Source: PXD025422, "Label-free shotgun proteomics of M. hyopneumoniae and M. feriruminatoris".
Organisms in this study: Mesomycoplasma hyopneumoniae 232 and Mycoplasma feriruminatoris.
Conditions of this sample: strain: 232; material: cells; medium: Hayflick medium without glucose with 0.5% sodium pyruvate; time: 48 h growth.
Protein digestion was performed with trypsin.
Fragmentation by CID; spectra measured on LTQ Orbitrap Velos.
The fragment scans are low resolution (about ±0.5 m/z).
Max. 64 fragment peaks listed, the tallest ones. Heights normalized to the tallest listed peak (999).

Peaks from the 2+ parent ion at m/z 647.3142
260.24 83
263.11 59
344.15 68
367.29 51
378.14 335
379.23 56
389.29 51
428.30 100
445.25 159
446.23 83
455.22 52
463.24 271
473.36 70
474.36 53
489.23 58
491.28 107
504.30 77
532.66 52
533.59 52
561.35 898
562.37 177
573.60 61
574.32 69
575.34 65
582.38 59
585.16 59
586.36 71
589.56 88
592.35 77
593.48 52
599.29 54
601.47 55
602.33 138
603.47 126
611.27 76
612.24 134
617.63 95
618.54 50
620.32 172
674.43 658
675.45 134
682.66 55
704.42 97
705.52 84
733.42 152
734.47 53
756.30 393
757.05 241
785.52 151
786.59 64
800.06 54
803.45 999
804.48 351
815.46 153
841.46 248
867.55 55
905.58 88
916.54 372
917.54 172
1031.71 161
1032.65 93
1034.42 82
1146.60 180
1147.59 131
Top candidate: FN(deam)DIEIGDELK
Chance of being right: 0.99
Modifications: deamidation on N2
Formula: C57H88N12O22
Backbone bonds with an ion: 10 of 10
Protein: Translation initiation factor IF-2 (infB, Q5ZZV6)
Protein's organism: Mesomycoplasma hyopneumoniae
Order taken from the database: none
Matched peaks: 260.24 is y2, 263.11 is b2, 378.14 is b3, 379.23 is b3 M+1, 389.29 is y3, 463.24 is a4, 473.36 is b4-H2O, 491.28 is b4, 504.30 is y4, 561.35 is y5, 562.37 is y5 M+1, 592.35 is a5, 602.33 is b5-H2O, 620.32 is b5, 674.43 is y6, 675.45 is y6 M+1, 733.42 is b6, 734.47 is b6 M+1, 785.52 is y7-H2O, 786.59 is y7-H2O M+1, 803.45 is y7, 804.48 is y7 M+1, 905.58 is b8, 916.54 is y8, 917.54 is y8 M+1, 1031.71 is y9, 1032.65 is y9 M+1, 1034.42 is b9, 1146.60 is y10, 1147.59 is b10